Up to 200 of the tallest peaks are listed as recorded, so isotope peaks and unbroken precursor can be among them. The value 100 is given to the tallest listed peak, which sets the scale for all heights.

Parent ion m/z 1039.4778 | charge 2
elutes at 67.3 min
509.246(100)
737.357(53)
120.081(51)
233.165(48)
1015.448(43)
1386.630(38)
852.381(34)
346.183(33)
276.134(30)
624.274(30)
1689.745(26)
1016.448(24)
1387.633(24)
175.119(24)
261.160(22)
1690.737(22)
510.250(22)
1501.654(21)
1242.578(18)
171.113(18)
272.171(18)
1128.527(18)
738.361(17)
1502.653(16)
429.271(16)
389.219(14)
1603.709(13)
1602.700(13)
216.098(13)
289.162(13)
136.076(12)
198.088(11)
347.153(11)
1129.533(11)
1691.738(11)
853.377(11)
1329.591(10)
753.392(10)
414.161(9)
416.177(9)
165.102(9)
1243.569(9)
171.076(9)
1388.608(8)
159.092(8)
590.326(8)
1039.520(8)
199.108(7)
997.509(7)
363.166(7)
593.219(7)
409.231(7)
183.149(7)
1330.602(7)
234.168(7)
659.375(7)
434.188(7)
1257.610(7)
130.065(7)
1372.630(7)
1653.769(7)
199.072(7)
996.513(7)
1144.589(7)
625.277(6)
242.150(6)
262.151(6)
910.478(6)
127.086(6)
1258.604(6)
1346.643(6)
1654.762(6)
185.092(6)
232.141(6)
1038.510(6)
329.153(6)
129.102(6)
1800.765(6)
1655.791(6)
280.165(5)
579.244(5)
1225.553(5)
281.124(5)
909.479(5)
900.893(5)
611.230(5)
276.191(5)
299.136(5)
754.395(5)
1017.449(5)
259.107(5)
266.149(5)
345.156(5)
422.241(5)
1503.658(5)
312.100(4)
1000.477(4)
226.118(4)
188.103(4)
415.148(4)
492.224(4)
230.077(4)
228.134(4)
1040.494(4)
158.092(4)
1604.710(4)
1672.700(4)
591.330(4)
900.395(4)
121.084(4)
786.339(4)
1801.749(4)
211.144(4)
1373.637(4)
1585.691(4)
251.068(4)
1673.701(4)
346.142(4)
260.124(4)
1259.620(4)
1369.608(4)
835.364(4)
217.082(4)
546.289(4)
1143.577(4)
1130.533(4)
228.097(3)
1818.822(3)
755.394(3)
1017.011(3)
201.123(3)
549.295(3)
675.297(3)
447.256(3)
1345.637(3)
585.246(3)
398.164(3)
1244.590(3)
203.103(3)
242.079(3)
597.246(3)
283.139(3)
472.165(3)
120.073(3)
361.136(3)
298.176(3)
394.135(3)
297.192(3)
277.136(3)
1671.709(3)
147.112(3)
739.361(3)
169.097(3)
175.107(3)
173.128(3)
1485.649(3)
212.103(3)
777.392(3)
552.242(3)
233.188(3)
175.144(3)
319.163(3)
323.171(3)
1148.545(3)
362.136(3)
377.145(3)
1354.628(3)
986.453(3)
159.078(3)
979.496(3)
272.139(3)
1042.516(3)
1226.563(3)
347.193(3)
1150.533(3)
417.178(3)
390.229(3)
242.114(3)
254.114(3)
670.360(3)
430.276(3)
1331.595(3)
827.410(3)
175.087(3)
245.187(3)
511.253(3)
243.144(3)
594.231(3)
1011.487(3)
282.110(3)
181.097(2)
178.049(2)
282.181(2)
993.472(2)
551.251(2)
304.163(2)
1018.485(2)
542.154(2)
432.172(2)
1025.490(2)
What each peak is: y1+ +R = 175.119 | y2+ +G = 232.141 | y3+ +G = 289.162 | y4+ +G = 346.183 | y5+ +Y = 509.246 | y6+ +D = 624.274 | y7+ +L = 737.357 | y8+ +D = 852.381 | y9+ +Y = 1015.448 | y10+ +L = 1128.527 | y11+ +N = 1242.578 | y13+ +GS = 1386.630 | y14+ +D = 1501.654 | y15+ +T = 1602.700 | y16+ +S = 1689.745 | b2+ +IF = 261.160 | b3+ +Q = 389.219 | y1-NH3+ = 158.092 | y3-NH3+ = 272.139 | y4-NH3+ = 329.153 | y5-NH3+ = 492.224 | y8-NH3+ = 835.364 | y11-NH3+ = 1225.553 | y13-NH3+ = 1369.608 | y16-NH3+ = 1672.700 | y17-NH3+ = 1800.765 | y17-H2O++ = 900.395 | y17-NH3++ = 900.893 | b6-NH3+ = 675.297 | a2+ = 233.165 | int. QS-CO = 188.103 | int. QS-H2O = 198.088 | int. TD-H2O = 199.072 | int. QS = 216.098 | int. TD = 217.082 | int. NL = 228.134 | int. FQ = 276.134 | int. FQS-H2O = 345.156 | int. STDG = 361.136 | int. FQS = 363.166 | int. QSTD = 432.172 | immonium F = 120.081 | immonium Y = 136.076 | immonium F isotope = 121.084 | a2+ isotope = 234.168 | int. FQ isotope = 277.136 | y5+ isotope = 510.250 | y5+ 2nd isotope = 511.253 | y6+ isotope = 625.277 | y7+ isotope = 738.361 | y7+ 2nd isotope = 739.361 | y8+ isotope = 853.377 | y9+ isotope = 1016.448 | y9+ 2nd isotope = 1017.449 | y10+ isotope = 1129.533 | y10+ 2nd isotope = 1130.533 | y11-NH3+ isotope = 1226.563 | y13+ isotope = 1387.633 | y14+ isotope = 1502.653 | y14+ 2nd isotope = 1503.658 | y15+ isotope = 1603.709 | y15+ 2nd isotope = 1604.710 | y16-NH3+ isotope = 1673.701 | y16+ isotope = 1690.737 | y16+ 2nd isotope = 1691.738
Candidate peptides: {"IFQSTDGSNLYDLDYGGGR": 0.99}
Calculated mass: 2076.9389 Da
Intensity explained: 61%
Observed mass: 2076.941 Da
Order not shown by the fragments: I1-F2, G7-S8

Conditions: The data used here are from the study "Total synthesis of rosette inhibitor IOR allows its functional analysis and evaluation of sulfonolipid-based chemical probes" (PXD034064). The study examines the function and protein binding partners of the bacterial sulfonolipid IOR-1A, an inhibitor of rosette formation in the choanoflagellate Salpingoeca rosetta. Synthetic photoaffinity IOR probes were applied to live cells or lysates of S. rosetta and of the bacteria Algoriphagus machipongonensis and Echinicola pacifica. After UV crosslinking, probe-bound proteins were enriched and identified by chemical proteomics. Enzymatic digestion was performed using trypsin.